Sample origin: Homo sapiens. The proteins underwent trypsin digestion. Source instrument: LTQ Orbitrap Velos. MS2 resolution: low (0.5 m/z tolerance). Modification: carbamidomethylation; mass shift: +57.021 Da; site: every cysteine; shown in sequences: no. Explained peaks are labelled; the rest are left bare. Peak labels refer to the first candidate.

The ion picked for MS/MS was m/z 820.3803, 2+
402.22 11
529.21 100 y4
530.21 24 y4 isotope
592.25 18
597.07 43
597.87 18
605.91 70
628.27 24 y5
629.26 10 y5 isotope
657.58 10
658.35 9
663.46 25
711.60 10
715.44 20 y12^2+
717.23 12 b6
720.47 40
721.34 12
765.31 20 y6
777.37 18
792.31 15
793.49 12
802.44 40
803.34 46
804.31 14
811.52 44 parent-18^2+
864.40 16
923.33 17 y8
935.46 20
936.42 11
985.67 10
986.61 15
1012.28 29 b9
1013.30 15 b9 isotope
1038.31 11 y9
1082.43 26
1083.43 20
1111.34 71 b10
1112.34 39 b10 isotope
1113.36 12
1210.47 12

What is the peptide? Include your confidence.
PIDFEDSAHVPCPR, near certain, 99%